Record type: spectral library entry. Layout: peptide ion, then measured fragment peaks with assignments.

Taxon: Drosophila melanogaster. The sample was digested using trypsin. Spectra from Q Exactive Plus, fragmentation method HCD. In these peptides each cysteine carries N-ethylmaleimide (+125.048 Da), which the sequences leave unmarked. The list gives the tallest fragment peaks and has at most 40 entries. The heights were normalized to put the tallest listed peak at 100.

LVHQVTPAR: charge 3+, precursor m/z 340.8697
m/z 72.082: 49.9 (imm(V))
m/z 74.061: 33.4 (imm(T))
m/z 84.045: 7.6 (imm(Q-NH3))
m/z 84.081: 27.9
m/z 86.097: 75.9 (imm(L/I))
m/z 91.058: 10.1
m/z 97.169: 10.9
m/z 110.072: 17.2 (imm(H))
m/z 120.081: 7.5
m/z 129.103: 20.7
m/z 130.087: 9.4
m/z 136.076: 13.7
m/z 147.113: 11.1
m/z 159.113: 21.5
m/z 172.108: 9.1 (y3(2+))
m/z 173.092: 5.9
m/z 175.119: 31.8 (y1)
m/z 185.165: 26.4 (a2)
m/z 213.160: 7.1 (b2)
m/z 227.972: 11.5
m/z 234.145: 5.6
m/z 237.135: 10.6 (VH internal)
m/z 246.156: 7.8 (y2)
m/z 266.125: 7.7 (HQ internal)
m/z 266.666: 7.8
m/z 275.179: 29.6
m/z 285.279: 5.5
m/z 325.703: 7.0
m/z 343.209: 61.5 (y3)
m/z 359.028: 100.0
m/z 365.194: 6.0 (VHQ internal)
m/z 386.182: 5.5
m/z 404.724: 6.7 (y7(2+))
m/z 444.256: 6.8 (y4)
m/z 468.246: 10.8
m/z 478.278: 6.1 (b4)
m/z 480.282: 5.7
m/z 495.257: 8.3
m/z 577.345: 8.6 (b5)
m/z 671.383: 6.5 (y6)
Posterior probability: 0.99

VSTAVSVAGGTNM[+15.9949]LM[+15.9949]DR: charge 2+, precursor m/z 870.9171
m/z 175.119: 18.0 (y1)
m/z 187.108: 10.9 (b2)
m/z 260.124: 10.3 (STA internal)
m/z 270.145: 23.3 (b3-H2O)
m/z 331.198: 10.6 (a4)
m/z 341.182: 43.4 (b4-H2O)
m/z 359.192: 59.7 (b4)
m/z 410.203: 13.7
m/z 422.239: 10.5
m/z 428.214: 23.2
m/z 430.266: 11.2 (a5)
m/z 440.250: 12.1 (b5-H2O)
m/z 458.261: 18.5 (b5)
m/z 509.272: 51.6
m/z 527.283: 36.6 (b6-H2O)
m/z 545.294: 10.1 (b6)
m/z 580.309: 15.6
m/z 598.319: 10.9
m/z 626.350: 14.5 (b7-H2O)
m/z 712.826: 12.3
m/z 713.324: 12.5
m/z 715.372: 17.1
m/z 727.398: 10.3
m/z 756.345: 9.8
m/z 861.873: 11.9
m/z 898.438: 10.7
m/z 905.412: 16.2 (y8-CH4SO)
m/z 912.388: 12.0 (y7)
m/z 962.435: 51.9 (y9-CH4SO)
m/z 968.515: 11.2
m/z 969.401: 22.9
m/z 1026.435: 99.6 (y9)
m/z 1033.474: 50.4 (y10-CH4SO)
m/z 1097.472: 100.0 (y10)
m/z 1132.540: 16.8 (y11-CH4SO)
m/z 1152.486: 12.7
m/z 1196.537: 24.3 (y11)
m/z 1219.573: 45.9 (y12-CH4SO)
m/z 1283.572: 73.9 (y12)
m/z 1382.635: 15.6 (y13)
Posterior probability: 0.99

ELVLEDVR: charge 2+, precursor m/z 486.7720
m/z 70.066: 23.9
m/z 72.082: 54.8 (imm(V))
m/z 84.045: 8.2 (imm(E-H2O))
m/z 84.081: 14.5
m/z 86.097: 100.0 (imm(L/I))
m/z 88.040: 3.8 (imm(D))
m/z 101.071: 4.7
m/z 102.055: 9.3 (a1)
m/z 110.072: 11.5
m/z 112.087: 4.0 (imm(R-NH3))
m/z 120.081: 17.0
m/z 129.103: 22.8
m/z 130.086: 5.0
m/z 136.076: 12.7
m/z 143.118: 3.6
m/z 147.113: 7.1
m/z 159.092: 3.6
m/z 173.129: 3.8
m/z 175.119: 24.3 (y1)
m/z 185.165: 8.9 (LV-CO internal)
m/z 197.129: 9.7
m/z 199.181: 14.3
m/z 201.124: 12.8
m/z 213.160: 4.6 (LV internal)
m/z 215.139: 27.0 (a2)
m/z 225.124: 5.5 (b2-H2O)
m/z 227.176: 6.4
m/z 243.134: 16.9 (b2)
m/z 244.166: 5.0
m/z 246.156: 5.7
m/z 274.187: 24.4 (y2)
m/z 324.193: 5.1 (b3-H2O)
m/z 389.215: 7.6 (y3)
m/z 477.780: 8.1
m/z 518.257: 17.4 (y4)
m/z 611.388: 4.2
m/z 631.342: 29.2 (y5)
m/z 682.334: 3.8
m/z 730.410: 16.3 (y6)
m/z 745.384: 4.8
Posterior probability: 0.99

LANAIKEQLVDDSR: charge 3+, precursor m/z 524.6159
m/z 110.072: 19.9
m/z 120.081: 27.4
m/z 129.102: 100.0
m/z 130.086: 16.4
m/z 136.076: 30.3
m/z 147.113: 22.3
m/z 157.134: 68.6 (a2)
m/z 175.119: 40.1 (y1)
m/z 183.077: 14.2
m/z 185.129: 45.0 (b2)
m/z 186.087: 23.7 (AN internal)
m/z 200.103: 18.7
m/z 262.151: 74.4 (y2)
m/z 298.192: 21.8
m/z 299.171: 22.1 (b3)
m/z 309.177: 17.6
m/z 377.178: 14.2 (y3)
m/z 416.214: 14.5
m/z 439.579: 13.4
m/z 483.250: 20.0
m/z 492.205: 33.6 (y4)
m/z 518.940: 18.9 (prec-NH3(3+))
m/z 545.280: 19.8 (y9(2+))
m/z 591.273: 31.3 (y5)
m/z 601.823: 18.7 (y10(2+))
m/z 623.787: 48.3
m/z 630.345: 17.5
m/z 637.340: 15.8 (y11(2+))
m/z 685.853: 18.8 (y12-NH3(2+))
m/z 694.362: 63.0 (y12(2+))
m/z 704.358: 16.0 (y6)
m/z 708.367: 19.1
m/z 729.885: 30.1 (y13(2+))
m/z 743.430: 21.1
m/z 806.453: 32.3
m/z 832.415: 16.0 (y7)
m/z 847.409: 24.4
m/z 919.538: 13.4
m/z 961.459: 37.3 (y8)
m/z 1089.552: 23.8 (y9)
Posterior probability: 0.99

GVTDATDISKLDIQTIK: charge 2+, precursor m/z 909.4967
m/z 129.102: 100.0 (a2)
m/z 130.087: 28.3 (y1-NH3)
m/z 136.076: 48.6
m/z 147.113: 46.9 (y1)
m/z 157.097: 31.5 (b2)
m/z 175.119: 29.8
m/z 181.097: 18.9
m/z 187.072: 17.3 (DA internal)
m/z 258.145: 17.3 (b3)
m/z 260.197: 32.9 (y2)
m/z 361.245: 39.6 (y3)
m/z 416.214: 23.5 (a5)
m/z 444.208: 32.4 (b5)
m/z 489.304: 20.8 (y4)
m/z 602.387: 46.4 (y5)
m/z 637.372: 22.8 (y11(2+))
m/z 660.286: 25.2 (b7)
m/z 687.897: 21.1 (y12(2+))
m/z 717.417: 28.1 (y6)
m/z 723.415: 50.4 (y13(2+))
m/z 755.362: 18.9 (b8-H2O)
m/z 770.899: 18.7 (b15-H2O(2+))
m/z 773.370: 26.5 (b8)
m/z 830.499: 40.3 (y7)
m/z 831.449: 70.4 (y15(2+))
m/z 876.956: 18.3
m/z 886.423: 25.0
m/z 900.496: 60.9 (prec-H2O(2+))
m/z 958.598: 21.7 (y8)
m/z 1045.626: 92.4 (y9)
m/z 1101.579: 16.8 (b11)
m/z 1129.078: 17.4
m/z 1158.714: 36.4 (y10)
m/z 1216.610: 41.2 (b12)
m/z 1273.741: 55.8 (y11)
m/z 1329.687: 21.2 (b13)
m/z 1374.785: 57.5 (y12)
m/z 1445.828: 17.6 (y13)
m/z 1457.749: 19.7 (b14)
m/z 1489.688: 23.8
Posterior probability: 0.99

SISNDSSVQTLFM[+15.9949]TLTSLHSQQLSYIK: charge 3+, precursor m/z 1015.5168
m/z 211.144: 26.2
m/z 226.118: 17.1
m/z 242.150: 43.3 (QL internal)
m/z 244.166: 19.5
m/z 282.181: 16.5
m/z 313.187: 40.1
m/z 317.109: 49.2 (SND internal)
m/z 510.294: 25.8 (y4)
m/z 517.226: 21.9 (b5)
m/z 883.458: 26.1 (y15(2+))
m/z 935.139: 16.3
m/z 956.996: 55.6 (y16(2+))
m/z 965.050: 57.6
m/z 966.534: 27.9 (y8)
m/z 984.550: 28.5
m/z 985.039: 27.7
m/z 999.532: 21.9
m/z 1006.005: 17.9
m/z 1009.522: 18.8 (prec-H2O(3+))
m/z 1013.540: 33.3 (y17(2+))
m/z 1064.062: 73.3 (y18(2+))
m/z 1088.086: 21.2
m/z 1096.593: 21.9
m/z 1103.589: 40.9 (y9)
m/z 1119.083: 19.1 (y19-H2O(2+))
m/z 1119.582: 56.8 (y19-NH3(2+))
m/z 1128.090: 100.0 (y19(2+))
m/z 1150.561: 18.7
m/z 1177.630: 44.6 (y20(2+))
m/z 1221.145: 37.3 (y21(2+))
m/z 1240.585: 20.8
m/z 1264.658: 51.1 (y22(2+))
m/z 1303.703: 29.6 (y11)
m/z 1310.145: 20.7
m/z 1322.177: 24.9 (y23(2+))
m/z 1379.199: 19.8 (y24(2+))
m/z 1401.708: 22.6
m/z 1404.754: 35.4 (y12)
m/z 1422.710: 50.7 (y25(2+))
m/z 1618.880: 23.6 (y14)
Posterior probability: 0.99